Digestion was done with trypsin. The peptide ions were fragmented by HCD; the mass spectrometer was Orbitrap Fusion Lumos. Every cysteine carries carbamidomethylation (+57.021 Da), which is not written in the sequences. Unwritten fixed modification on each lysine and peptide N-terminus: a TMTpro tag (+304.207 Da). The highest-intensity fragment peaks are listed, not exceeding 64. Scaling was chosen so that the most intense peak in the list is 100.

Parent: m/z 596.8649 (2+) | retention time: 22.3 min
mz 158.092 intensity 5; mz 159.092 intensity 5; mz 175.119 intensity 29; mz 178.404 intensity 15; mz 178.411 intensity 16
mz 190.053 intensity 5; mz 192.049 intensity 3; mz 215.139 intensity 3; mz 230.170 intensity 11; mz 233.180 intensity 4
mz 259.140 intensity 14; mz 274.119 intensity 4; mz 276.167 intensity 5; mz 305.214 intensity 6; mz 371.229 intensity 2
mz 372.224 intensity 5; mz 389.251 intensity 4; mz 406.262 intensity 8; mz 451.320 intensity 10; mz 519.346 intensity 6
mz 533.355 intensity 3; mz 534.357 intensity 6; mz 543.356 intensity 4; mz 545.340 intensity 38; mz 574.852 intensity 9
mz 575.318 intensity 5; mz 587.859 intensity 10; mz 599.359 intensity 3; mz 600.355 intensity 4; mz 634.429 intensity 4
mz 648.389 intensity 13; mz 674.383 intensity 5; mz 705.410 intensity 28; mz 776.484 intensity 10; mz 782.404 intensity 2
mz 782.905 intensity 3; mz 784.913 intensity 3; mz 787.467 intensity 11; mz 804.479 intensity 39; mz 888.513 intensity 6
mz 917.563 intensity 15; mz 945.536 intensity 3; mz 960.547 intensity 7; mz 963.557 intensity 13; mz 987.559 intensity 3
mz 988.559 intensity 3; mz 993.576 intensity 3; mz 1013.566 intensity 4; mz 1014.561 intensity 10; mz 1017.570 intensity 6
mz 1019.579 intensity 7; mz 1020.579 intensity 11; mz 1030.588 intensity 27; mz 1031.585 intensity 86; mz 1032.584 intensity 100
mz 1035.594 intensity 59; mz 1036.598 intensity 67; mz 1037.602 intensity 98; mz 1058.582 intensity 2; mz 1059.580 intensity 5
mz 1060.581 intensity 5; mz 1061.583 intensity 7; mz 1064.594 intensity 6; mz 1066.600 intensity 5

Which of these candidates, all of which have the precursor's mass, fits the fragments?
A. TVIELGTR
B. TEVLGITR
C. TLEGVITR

Selected: C, TLEGVITR.

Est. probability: 0.99
Fragment assignments: 175.119 = y1, 276.167 = y2, 389.251 = y3, 545.340 = y5, 674.383 = y6, 787.467 = y7, 406.262 = b1, 519.346 = b2, 648.389 = b3, 705.410 = b4, 804.479 = b5, 917.563 = b6, 158.092 = y1-NH3, 259.140 = y2-NH3, 372.224 = y3-NH3, 776.484 = a5, 587.859 = parent-H2O++, 371.229 = internal-GVIT, 305.214 = intact tag